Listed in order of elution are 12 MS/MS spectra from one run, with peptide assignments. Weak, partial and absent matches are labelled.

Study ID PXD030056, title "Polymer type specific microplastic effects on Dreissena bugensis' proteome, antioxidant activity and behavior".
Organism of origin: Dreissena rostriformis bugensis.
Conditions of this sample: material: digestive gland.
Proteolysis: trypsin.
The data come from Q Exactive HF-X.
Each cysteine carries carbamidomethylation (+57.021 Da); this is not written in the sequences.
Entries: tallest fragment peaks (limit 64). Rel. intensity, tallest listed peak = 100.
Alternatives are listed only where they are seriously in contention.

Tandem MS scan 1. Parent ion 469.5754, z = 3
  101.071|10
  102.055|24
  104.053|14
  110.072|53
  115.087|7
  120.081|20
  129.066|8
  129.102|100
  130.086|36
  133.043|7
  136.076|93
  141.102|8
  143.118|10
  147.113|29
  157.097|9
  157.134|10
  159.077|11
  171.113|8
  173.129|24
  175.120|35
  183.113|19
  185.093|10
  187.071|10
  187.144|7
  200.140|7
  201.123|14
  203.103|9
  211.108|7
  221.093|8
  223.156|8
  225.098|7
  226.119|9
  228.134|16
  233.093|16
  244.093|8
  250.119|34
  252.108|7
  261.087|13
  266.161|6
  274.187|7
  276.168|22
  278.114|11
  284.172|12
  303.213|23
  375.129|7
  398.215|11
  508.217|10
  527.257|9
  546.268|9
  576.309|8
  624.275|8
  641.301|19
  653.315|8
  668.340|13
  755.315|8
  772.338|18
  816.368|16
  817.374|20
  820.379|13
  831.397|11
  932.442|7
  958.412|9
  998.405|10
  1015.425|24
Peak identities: 175.120 is y1, 276.168 is y2, 576.309 is y5, 820.379 is y7, 546.268 is y10^2+, 203.103 is b2, 831.397 is b8, 185.093 is b2-H2O, 102.055 is imm(E)
Candidate peptides:
1. TTIATVDEGKDTR	moderate, 80%
2. anything else	very weak, 20%

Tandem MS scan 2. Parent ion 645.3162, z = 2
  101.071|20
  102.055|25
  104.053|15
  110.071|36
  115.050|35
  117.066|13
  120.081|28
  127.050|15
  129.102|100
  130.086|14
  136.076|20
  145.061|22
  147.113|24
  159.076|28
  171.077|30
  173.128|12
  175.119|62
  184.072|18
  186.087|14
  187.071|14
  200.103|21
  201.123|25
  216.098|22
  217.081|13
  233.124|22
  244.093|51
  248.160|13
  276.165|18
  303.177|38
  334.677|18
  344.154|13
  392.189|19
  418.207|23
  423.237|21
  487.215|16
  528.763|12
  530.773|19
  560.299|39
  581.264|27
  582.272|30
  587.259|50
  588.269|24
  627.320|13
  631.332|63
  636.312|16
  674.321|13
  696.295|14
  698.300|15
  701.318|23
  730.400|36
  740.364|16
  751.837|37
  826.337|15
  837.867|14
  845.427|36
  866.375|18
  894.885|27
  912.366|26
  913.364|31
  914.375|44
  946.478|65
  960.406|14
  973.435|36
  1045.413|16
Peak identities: 276.165 is y2, 423.237 is y3, 560.299 is y4, 631.332 is y5, 730.400 is y6, 845.427 is y7, 946.478 is y8, 159.076 is b2, 216.098 is b3, 344.154 is b4, 528.763 is y9-H2O^2+, 636.312 is precursor-H2O^2+, 101.071 is imm(Q), 110.071 is imm(H), 120.081 is imm(F)
Candidate peptides:
1. TGGQTDVAHFSR(me)	very weak, 35%
2. anything else	moderate, 65%

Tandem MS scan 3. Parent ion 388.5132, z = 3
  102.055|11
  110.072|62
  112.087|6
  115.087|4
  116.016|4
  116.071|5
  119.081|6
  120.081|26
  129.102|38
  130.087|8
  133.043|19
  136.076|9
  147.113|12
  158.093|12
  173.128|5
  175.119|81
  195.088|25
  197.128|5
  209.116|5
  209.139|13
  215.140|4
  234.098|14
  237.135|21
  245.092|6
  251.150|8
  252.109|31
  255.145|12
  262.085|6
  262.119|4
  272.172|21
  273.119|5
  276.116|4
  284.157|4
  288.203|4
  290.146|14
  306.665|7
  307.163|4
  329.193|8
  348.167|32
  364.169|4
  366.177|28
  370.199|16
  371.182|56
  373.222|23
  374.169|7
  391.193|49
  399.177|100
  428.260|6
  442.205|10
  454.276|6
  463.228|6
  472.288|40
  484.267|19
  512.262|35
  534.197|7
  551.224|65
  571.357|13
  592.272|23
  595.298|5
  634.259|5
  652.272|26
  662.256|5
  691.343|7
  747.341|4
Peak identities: no assignments
Candidate peptides: unidentified

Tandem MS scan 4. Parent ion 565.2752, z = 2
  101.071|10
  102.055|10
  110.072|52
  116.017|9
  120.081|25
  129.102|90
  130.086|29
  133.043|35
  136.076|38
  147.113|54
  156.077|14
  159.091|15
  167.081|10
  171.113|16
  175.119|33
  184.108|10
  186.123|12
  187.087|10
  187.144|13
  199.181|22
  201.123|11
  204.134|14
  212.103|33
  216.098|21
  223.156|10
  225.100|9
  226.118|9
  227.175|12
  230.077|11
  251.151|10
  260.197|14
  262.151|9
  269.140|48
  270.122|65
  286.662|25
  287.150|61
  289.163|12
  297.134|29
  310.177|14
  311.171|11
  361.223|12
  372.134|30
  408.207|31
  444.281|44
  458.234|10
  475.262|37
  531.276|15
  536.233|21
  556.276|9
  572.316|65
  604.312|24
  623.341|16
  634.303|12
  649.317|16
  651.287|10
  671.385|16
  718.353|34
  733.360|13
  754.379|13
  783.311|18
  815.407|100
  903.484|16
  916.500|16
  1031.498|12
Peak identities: 147.113 is y1, 260.197 is y2, 444.281 is y4, 604.312 is y5, 718.353 is y6, 815.407 is y7, 408.207 is y7^2+, 129.102 is y1-H2O, 130.086 is y1-NH3, 297.134 is b2-H2O, 101.071 is a1, 287.150 is a2, 556.276 is precursor-H2O^2+, 372.134 is int. PNC, 133.043 is imm(C(cam)), 159.091 is imm(W)
Candidate peptides:
1. QWPNCPSIK	very strong, 99%
Bond coverage: 6 of 8

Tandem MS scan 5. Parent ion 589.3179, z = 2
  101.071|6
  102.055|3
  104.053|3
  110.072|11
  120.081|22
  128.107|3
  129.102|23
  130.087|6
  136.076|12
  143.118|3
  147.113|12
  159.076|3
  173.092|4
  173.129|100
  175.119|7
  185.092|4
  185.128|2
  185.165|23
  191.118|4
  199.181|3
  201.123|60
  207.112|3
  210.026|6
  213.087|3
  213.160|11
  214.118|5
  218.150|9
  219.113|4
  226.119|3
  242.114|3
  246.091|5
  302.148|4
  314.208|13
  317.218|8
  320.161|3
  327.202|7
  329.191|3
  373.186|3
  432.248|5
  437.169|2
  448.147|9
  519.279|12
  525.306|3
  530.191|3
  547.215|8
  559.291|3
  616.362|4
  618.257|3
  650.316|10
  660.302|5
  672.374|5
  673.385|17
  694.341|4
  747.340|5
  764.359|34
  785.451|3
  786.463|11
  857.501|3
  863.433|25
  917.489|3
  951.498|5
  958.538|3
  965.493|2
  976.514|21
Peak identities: 147.113 is y1, 218.150 is y2, 317.218 is y3, 432.248 is y4, 519.279 is y5, 650.316 is y6, 764.359 is y7, 863.433 is y8, 976.514 is y9, 201.123 is b2, 314.208 is b3, 129.102 is y1-H2O, 130.087 is y1-NH3, 747.340 is y7-NH3, 173.129 is a2, 185.165 is int. VI-CO, 213.160 is int. VI, 214.118 is int. VN, 246.091 is int. NM, 327.202 is int. IVN, 448.147 is int. NMSD, 104.053 is imm(M)
Candidate peptides:
1. TVIVNMSDVAK via the M+1 peak	very strong, 99%
Bond coverage: 9 of 10

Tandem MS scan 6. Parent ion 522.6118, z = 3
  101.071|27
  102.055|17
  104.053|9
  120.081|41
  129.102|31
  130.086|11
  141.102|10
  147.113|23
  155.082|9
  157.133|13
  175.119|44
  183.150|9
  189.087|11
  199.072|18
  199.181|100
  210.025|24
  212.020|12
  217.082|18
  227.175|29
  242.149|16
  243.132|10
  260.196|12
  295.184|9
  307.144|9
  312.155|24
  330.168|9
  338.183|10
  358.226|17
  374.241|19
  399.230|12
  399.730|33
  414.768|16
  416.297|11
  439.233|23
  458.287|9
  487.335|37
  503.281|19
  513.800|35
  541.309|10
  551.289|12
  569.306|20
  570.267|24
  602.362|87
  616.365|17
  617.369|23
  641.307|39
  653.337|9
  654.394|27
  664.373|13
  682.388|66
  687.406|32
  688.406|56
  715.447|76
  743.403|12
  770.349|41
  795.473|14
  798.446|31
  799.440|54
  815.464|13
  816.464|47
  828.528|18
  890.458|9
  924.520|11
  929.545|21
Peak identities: 175.119 is y1, 338.183 is y2, 439.233 is y3, 570.267 is y4, 641.307 is y5, 770.349 is y6, 217.082 is b2, 569.306 is b5, 682.388 is b6, 795.473 is b7, 924.520 is b8, 312.155 is y5-H2O^2+, 199.072 is b2-H2O, 551.289 is b5-H2O, 664.373 is b6-H2O, 102.055 is a1, 189.087 is a2, 541.309 is a5, 654.394 is a6, 104.053 is imm(M)
Candidate peptides:
1. ESRPVLIEAMTYR via the M+1 peak	very strong, 99%
Bond coverage: 9 of 12

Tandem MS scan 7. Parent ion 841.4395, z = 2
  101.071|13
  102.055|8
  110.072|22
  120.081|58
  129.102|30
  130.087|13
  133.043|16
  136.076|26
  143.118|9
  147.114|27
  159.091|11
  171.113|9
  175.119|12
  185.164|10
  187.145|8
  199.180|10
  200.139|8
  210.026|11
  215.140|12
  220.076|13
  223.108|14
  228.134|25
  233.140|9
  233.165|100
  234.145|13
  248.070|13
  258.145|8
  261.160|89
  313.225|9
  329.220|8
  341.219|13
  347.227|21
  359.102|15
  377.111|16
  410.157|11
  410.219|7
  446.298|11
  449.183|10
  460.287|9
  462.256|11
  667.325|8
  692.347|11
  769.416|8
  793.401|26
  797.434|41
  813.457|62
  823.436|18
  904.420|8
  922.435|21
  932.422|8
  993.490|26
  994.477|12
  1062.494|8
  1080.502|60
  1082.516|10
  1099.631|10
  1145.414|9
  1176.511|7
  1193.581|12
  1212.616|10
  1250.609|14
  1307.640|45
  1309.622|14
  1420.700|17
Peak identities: 147.114 is y1, 347.227 is y3, 462.256 is y4, 692.347 is y6, 793.401 is y7, 922.435 is y8, 993.490 is y9, 1080.502 is y10, 1193.581 is y11, 1250.609 is y12, 1307.640 is y13, 1420.700 is y14, 261.160 is b2, 129.102 is y1-H2O, 130.087 is y1-NH3, 329.220 is y3-H2O, 904.420 is y8-H2O, 1062.494 is y10-H2O, 233.165 is a2, 143.118 is int. LG-CO, 171.113 is int. LG, 228.134 is int. LGG, 258.145 is int. GLS, 341.219 is int. LGGL, 102.055 is imm(E), 120.081 is imm(F)
Candidate peptides:
1. IFLGGLSAETTEDSIK via the M+1 peak	very strong, 99%
Bond coverage: 12 of 15

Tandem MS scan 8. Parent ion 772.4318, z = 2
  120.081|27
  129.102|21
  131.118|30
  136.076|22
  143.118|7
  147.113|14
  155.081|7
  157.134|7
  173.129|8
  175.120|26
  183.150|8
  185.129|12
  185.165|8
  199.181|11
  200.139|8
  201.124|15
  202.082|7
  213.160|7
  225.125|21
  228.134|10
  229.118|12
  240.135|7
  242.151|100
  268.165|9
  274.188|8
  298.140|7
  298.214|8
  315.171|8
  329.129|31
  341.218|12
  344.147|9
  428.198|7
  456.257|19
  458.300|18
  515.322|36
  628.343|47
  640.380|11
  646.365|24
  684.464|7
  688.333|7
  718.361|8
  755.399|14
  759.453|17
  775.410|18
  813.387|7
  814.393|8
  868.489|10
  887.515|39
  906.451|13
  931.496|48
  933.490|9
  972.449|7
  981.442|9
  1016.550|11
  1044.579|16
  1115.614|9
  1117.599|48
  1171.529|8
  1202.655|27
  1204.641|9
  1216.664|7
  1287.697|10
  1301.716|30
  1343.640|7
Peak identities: 147.113 is y1, 458.300 is y4, 515.322 is y5, 646.365 is y6, 759.453 is y7, 931.496 is y9, 1044.579 is y10, 1115.614 is y11, 1202.655 is y12, 1301.716 is y13, 242.151 is b2, 341.218 is b3, 129.102 is y1-H2O, 628.343 is y6-H2O, 225.125 is b2-NH3
Candidate peptides:
1. IQVSAIGDIMGPTLK via the M+1 peak	very strong, 99%
Bond coverage: 10 of 14

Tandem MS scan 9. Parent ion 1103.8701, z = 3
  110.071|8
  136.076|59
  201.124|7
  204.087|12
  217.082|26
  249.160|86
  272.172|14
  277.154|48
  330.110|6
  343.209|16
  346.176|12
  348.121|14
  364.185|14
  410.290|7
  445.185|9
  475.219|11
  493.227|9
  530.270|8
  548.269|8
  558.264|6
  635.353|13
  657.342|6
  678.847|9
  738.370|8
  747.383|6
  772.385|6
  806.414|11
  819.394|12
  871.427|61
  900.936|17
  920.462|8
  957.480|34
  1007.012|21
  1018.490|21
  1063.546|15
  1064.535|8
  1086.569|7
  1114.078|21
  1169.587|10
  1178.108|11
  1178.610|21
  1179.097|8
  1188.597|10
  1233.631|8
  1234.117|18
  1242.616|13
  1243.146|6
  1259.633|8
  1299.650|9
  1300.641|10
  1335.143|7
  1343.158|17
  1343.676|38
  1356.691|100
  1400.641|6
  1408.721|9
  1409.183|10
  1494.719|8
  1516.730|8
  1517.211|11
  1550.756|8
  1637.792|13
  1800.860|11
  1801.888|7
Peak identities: 272.172 is y2, 343.209 is y3, 871.427 is y8, 1018.490 is y9, 1188.597 is y11, 1259.633 is y12, 1356.691 is y13, 678.847 is y13^2+, 747.383 is y14^2+, 1550.756 is y15, 1637.792 is y16, 819.394 is y16^2+, 1800.860 is y17, 900.936 is y17^2+, 957.480 is y18^2+, 1007.012 is y19^2+, 1063.546 is y20^2+, 1114.078 is y21^2+, 1178.108 is y22^2+, 1299.650 is y24^2+, 1343.158 is y25^2+, 1516.730 is y28^2+, 277.154 is b2, 364.185 is b3, 493.227 is b4, 1242.616 is y12-NH3, 738.370 is y14-H2O^2+, 1169.587 is y22-NH3^2+, 1233.631 is y23-NH3^2+, 346.176 is b3-H2O, 475.219 is b4-H2O, 249.160 is a2, 201.124 is int. LS, 217.082 is int. SE, 330.110 is int. SEM-H2O, 348.121 is int. SEM, 445.185 is int. YSGH, 110.071 is imm(H), 136.076 is imm(Y), 1178.610 is y22^2+ isotope
Candidate peptides:
1. YLSEMSDQQTLVLYSGHPAGLFPSNTEAPR via the M+1 peak	very strong, 98%
Bond coverage: 21 of 29

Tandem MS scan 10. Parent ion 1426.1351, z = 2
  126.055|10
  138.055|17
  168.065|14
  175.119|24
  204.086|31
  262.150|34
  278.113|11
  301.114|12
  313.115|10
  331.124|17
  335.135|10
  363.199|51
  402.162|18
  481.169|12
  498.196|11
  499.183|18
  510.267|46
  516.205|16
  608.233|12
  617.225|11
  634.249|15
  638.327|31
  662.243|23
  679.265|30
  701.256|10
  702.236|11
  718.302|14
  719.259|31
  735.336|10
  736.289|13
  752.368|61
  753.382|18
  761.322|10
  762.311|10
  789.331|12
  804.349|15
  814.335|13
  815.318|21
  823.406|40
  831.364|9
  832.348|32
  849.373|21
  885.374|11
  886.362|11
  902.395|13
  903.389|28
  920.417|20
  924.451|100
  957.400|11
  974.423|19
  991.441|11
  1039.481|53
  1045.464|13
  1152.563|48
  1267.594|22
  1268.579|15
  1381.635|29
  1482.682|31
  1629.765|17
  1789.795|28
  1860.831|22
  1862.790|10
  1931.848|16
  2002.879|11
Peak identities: 175.119 is y1, 262.150 is y2, 363.199 is y3, 510.267 is y4, 1039.481 is y9, 1152.563 is y10, 1267.594 is y11, 1381.635 is y12, 1482.682 is y13, 1629.765 is y14, 1789.795 is y15, 1860.831 is y16, 1931.848 is y17, 2002.879 is y18, 301.114 is b3, 402.162 is b4, 516.205 is b5, 679.265 is b6, 736.289 is b7, 849.373 is b8, 920.417 is b9, 991.441 is b10, 735.336 is y6-H2O, 498.196 is b5-H2O, 499.183 is b5-NH3, 662.243 is b6-NH3, 719.259 is b7-NH3, 831.364 is b8-H2O, 832.348 is b8-NH3, 902.395 is b9-H2O, 903.389 is b9-NH3, 974.423 is b10-NH3, 1045.464 is b11-NH3, 278.113 is int. NY, 313.115 is int. NDT-H2O, 331.124 is int. NDT, 335.135 is int. NYG
Candidate peptides:
1. ANDTNYGLAAACFTNDLNTANT(fo)FTSR	weak, 55%
2. ANDTNYGLAAACFTNDLNT(fo)ANTFTSR	very weak, 30%
3. anything else	very weak, 15%

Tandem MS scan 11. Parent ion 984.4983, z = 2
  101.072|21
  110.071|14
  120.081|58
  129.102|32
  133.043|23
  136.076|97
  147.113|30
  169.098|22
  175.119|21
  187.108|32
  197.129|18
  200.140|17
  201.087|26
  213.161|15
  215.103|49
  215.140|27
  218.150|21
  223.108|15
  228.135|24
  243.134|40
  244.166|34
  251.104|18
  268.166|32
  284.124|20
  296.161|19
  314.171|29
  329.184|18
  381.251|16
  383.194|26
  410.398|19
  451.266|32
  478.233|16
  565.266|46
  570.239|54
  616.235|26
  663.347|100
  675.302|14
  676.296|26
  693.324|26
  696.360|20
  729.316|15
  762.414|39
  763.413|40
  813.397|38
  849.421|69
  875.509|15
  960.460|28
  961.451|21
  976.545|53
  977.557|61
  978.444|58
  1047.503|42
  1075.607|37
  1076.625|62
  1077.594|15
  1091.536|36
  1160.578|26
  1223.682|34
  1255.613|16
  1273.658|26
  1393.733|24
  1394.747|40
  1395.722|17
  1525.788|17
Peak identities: 175.119 is y1, 451.266 is y3, 663.347 is y5, 762.414 is y6, 875.509 is y7, 976.545 is y8, 1075.607 is y9, 1394.747 is y12, 1525.788 is y13, 243.134 is b2, 314.171 is b3, 296.161 is b3-H2O, 215.140 is a2, 120.081 is imm(F), 136.076 is imm(Y), 977.557 is y8 isotope
Candidate peptides:
1. ELAEMGN(deam)FVTLVPDLYR	weak, 55%
2. ELAEMGNFVTLVPDLYR via the M+1 peak	very weak, 35%

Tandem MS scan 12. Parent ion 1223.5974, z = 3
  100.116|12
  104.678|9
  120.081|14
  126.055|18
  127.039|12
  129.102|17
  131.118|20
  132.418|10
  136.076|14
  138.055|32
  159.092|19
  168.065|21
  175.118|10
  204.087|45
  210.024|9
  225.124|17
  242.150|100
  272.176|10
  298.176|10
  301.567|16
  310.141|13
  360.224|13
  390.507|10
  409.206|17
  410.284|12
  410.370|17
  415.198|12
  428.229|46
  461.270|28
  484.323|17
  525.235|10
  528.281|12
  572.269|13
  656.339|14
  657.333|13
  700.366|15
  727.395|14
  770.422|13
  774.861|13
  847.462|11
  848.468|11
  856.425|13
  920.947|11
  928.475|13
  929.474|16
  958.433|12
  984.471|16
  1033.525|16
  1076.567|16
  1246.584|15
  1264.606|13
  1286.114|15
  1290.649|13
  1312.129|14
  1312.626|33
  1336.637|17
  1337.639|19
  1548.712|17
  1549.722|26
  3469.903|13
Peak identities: 360.224 is y3, 461.270 is y4, 847.462 is y7, 1033.525 is y9, 1336.637 is y12, 1548.712 is y14, 774.861 is y14^2+, 1312.129 is y23^2+, 242.150 is b2, 428.229 is b3, 656.339 is b5, 928.475 is b15^2+, 129.102 is y1-H2O, 225.124 is b2-NH3, 310.141 is int. PPD, 409.206 is int. PPDV, 415.198 is int. WLD, 528.281 is int. WLDL, 572.269 is int. PPDVY, 700.366 is int. PPDVYK, 120.081 is imm(F), 136.076 is imm(Y), 159.092 is imm(W), 848.468 is y7 isotope, 1312.626 is y23^2+ isotope, 1337.639 is y12 isotope, 1549.722 is y14 isotope
Candidate peptides:
1. IQWLDLCNPPDVYKIDFPDSTDADCILTNVK via the M+3 peak	strong, 85%
2. anything else	very weak, 15%
Bond coverage: 11 of 30